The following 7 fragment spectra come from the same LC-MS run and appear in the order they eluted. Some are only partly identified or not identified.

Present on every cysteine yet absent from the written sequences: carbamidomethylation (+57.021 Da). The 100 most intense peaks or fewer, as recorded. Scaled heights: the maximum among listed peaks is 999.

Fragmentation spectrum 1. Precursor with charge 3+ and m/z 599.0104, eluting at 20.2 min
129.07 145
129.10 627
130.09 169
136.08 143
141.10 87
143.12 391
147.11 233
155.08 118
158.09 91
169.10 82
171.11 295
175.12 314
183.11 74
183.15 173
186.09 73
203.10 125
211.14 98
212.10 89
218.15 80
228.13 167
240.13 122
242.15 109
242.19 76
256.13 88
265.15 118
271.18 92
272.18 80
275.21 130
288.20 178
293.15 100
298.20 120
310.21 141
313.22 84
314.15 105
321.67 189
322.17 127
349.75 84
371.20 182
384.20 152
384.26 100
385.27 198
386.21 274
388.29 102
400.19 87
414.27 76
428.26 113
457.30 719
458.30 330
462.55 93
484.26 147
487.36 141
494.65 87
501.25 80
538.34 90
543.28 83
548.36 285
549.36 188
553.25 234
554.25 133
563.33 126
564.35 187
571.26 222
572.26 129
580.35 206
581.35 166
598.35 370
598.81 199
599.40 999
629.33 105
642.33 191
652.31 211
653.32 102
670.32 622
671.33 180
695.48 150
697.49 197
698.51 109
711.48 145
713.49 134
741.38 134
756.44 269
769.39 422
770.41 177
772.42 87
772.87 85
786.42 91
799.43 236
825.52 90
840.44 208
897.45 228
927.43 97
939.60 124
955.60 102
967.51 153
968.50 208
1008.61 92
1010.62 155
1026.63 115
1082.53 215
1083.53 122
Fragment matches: y1 +K = 147.11, y2 +K = 275.21, y3 +L = 388.29, y4 +V = 487.36, y6 +P[Oxidation]I = 713.49, y7++ +N = 414.27, y9 +GA = 955.60, y10 +A = 1026.63, b5 = 571.26, b6 +V = 670.32, b7 +V = 769.39, b8 +A = 840.44, b9 +G = 897.45, b10 +A = 968.50, b11 +N = 1082.53, y1-H2O = 129.10, y1-NH3 = 130.09, b5-H2O = 553.25, b6-H2O = 652.31, a6 = 642.33, int. VAG = 228.13, int. AGAN = 314.15, int. NRNV = 484.26, b5-H2O isotope = 554.25, b5 isotope = 572.26, b6-H2O isotope = 653.32, b6 isotope = 671.33, b11 isotope = 1083.53
Candidates, best first:
1) EGNRNVVAGANP[Oxidation]IVLKK, probability 0.75
2) something unlisted, probability 0.25

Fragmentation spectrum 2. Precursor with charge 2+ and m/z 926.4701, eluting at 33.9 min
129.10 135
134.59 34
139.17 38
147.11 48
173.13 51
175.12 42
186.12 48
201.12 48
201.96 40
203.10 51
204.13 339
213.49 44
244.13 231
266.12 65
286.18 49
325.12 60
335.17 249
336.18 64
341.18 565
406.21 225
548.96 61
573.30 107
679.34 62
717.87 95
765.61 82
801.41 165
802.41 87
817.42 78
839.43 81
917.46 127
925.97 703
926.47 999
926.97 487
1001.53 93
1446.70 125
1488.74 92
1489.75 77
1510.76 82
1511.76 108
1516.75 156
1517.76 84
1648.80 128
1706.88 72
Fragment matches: y1 +K = 147.11, y2 +G = 204.13, y3 +M = 335.17, y4 +A = 406.21, y7 +TTA = 679.34, y14++ = 717.87, b2 +SI = 201.12, b5 +TDR = 573.30, b7 +LD = 801.41, b9 +SL = 1001.53, b15 = 1516.75, y1-H2O = 129.10, y2-H2O = 186.12, a2 = 173.13, precursor-NH3++ = 917.46, precursor++ = 925.97, int. TT = 203.10, int. TAA = 244.13, y3 isotope = 336.18, b7 isotope = 802.41, precursor++ isotope = 926.47, precursor++ 2nd isotope = 926.97, b15 isotope = 1517.76
Candidates, best first:
1) SITDRLDSLGNTTAAMGK at M+1, probability 0.99
Formula: C75H131N23O29S | Residues the ladder does not order: S1-I2, T3-D4, L6-D7, S8-L9, G10-N11, T12-A14

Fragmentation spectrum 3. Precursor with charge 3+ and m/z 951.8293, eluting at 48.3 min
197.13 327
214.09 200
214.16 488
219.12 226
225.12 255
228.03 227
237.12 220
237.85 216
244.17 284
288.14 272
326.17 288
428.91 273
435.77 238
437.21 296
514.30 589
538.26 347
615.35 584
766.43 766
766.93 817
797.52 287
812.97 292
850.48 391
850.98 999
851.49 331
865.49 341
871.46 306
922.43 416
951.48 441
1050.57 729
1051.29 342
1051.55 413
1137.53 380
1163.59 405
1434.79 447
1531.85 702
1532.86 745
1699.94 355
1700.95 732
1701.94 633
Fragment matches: y4 = 514.30, y5 +T = 615.35, y7 +HI = 865.49, y9 +GQ = 1050.57, y13 = 1434.79, y14 +P = 1531.85, y14++ = 766.43, y16 +PA = 1699.94, y16++ = 850.48, b2-NH3 = 225.12, a2 = 214.16, y14++ isotope = 766.93, y16++ isotope = 850.98, y16++ 2nd isotope = 851.49, y14 isotope = 1532.86, y16 isotope = 1700.95, y16 2nd isotope = 1701.94
Candidates, best first:
1) QLETTWTYEPAPGITLGQHITPIER at M+2, probability 0.90
Formula: C129H199N33O40 | Residues the ladder does not order: Q1-E9, P10-A11, G13-L16, G17-Q18, H19-I20, P22-R25

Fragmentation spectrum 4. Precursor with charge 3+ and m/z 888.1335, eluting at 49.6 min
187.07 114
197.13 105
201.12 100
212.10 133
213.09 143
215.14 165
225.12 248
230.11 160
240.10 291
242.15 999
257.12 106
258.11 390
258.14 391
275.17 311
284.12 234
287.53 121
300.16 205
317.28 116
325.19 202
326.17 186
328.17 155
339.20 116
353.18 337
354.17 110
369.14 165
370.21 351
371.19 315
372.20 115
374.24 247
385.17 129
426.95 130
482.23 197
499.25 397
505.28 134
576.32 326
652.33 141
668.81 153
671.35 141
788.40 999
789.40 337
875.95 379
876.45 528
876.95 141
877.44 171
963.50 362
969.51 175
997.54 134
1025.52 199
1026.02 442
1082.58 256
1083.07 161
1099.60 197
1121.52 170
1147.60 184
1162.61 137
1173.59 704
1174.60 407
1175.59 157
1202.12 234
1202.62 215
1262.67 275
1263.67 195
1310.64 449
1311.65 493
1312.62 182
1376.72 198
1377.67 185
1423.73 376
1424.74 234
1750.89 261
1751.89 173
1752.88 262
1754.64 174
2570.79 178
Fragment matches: y2 +QK = 275.17, y3 +V = 374.24, y4 +M = 505.28, y5 +A = 576.32, y7 +PD = 788.40, y12 = 1173.59, y13 +H = 1310.64, y14 +L = 1423.73, y17 +PMV = 1750.89, y17++ = 875.95, y20++ +GEL = 1025.52, b2 +IQ = 242.15, b3 +Q = 370.21, b4 +E = 499.25, y2-NH3 = 258.14, y23-NH3++ = 1202.12, b2-NH3 = 225.12, b3-NH3 = 353.18, b4-NH3 = 482.23, b6-NH3 = 652.33, int. GE = 187.07, int. PD = 213.09, int. QE-CO = 230.11, int. QE-H2O = 240.10, int. QQ = 257.12, int. QE = 258.11, int. PDA = 284.12, int. EIG = 300.16, int. IPD = 326.17, int. PMV = 328.17, int. QEI = 371.19, int. QEI isotope = 372.20, y7 isotope = 789.40, y17++ isotope = 876.45, y17++ 2nd isotope = 876.95, y17++ 3rd isotope = 877.44, y20++ isotope = 1026.02, y12 isotope = 1174.60, y12 2nd isotope = 1175.59, y23-NH3++ isotope = 1202.62, y13 isotope = 1311.65, y14 isotope = 1424.74, y17 isotope = 1751.89, y17 2nd isotope = 1752.88
Candidates, best first:
1) IQQEIGELPMVLHGGTGIPDAMVQK at M+1, probability 0.99
Formula: C116H193N31O36S2 | Residues the ladder does not order: I1-Q2, G6-L8, P9-V11, G14-I18, P19-D20, Q24-K25

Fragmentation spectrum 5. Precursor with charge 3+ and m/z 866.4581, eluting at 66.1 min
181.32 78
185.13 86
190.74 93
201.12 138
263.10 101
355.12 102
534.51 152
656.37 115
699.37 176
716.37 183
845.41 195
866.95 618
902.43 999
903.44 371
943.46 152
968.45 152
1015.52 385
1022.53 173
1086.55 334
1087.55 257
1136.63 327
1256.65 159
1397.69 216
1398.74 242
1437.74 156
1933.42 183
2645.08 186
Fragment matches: y7 = 716.37, y8 +E = 845.41, y9 +G = 902.43, y10 +I = 1015.52, y11 +A = 1086.55, b9 = 1022.53, b12 +LFD = 1397.69, b12++ = 699.37, int. LA = 185.13, int. FD = 263.10, y9 isotope = 903.44, y11 isotope = 1087.55
Candidates, best first:
1) KLAVQYFDGLFDIAIGENEAAGVR at M+1, probability 0.90
Formula: C118H182N30O36 | Residues the ladder does not order: K1-G9, L10-D12, N18-R24

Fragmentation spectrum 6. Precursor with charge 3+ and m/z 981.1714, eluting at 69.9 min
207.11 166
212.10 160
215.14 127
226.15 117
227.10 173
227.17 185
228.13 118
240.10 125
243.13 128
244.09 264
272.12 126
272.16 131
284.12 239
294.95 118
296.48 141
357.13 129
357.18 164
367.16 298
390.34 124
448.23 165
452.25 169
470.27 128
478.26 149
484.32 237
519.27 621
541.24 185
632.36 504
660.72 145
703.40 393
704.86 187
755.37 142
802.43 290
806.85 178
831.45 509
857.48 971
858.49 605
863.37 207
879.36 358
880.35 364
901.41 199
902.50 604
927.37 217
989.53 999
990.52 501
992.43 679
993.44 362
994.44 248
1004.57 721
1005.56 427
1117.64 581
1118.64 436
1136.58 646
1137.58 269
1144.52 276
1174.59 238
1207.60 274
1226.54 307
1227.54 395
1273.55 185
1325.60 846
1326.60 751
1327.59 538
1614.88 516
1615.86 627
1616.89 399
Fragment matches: y4 = 484.32, y7 +PFE = 857.48, y8 +F = 1004.57, y9 +I = 1117.64, y14 = 1614.88, b7 = 879.36, b8 +I = 992.43, b10 +YA = 1226.54, b11 +V = 1325.60, int. GTI = 272.16, int. PEG = 284.12, y7 isotope = 858.49, y9 isotope = 1118.64, b10 isotope = 1227.54, b11 isotope = 1326.60, b11 2nd isotope = 1327.59
Candidates, best first:
1) HFCFTGEIYAVPEGTIIFPFEPIVR at M+2, probability 0.90
Formula: C141H203N31O36S | Residues the ladder does not order: H1-E7, Y9-A10, P12-I16, P19-E21, P22-R25

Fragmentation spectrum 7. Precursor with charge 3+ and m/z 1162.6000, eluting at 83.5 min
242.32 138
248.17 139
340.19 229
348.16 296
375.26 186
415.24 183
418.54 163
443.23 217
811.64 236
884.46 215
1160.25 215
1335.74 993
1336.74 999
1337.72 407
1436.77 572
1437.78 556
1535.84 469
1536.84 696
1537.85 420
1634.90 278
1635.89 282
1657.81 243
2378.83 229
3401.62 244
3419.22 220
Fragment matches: y11 = 1335.74, y12 +T = 1436.77, y13 +V = 1535.84, y14 +V = 1634.90, b3 +EFA = 348.16, b4-H2O = 443.23, int. PEL = 340.19, y11 isotope = 1336.74, y12 isotope = 1437.78, y13 isotope = 1536.84, y13 2nd isotope = 1537.85, y14 isotope = 1635.89
Candidates, best first:
1) EFAIVNVGDLNAFDENTVVTPELLLEYGFVR at M+2, probability 0.55
2) something unlisted, probability 0.45

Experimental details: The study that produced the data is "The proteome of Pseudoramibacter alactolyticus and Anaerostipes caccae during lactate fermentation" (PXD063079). Organisms in this study: Anaerostipes caccae and Pseudoramibacter alactolyticus. Sample conditions: material: cells; time: mid-exponential phase. Digestion of the proteins employed trypsin. The spectra come from Q Exactive, and fragmentation was by HCD.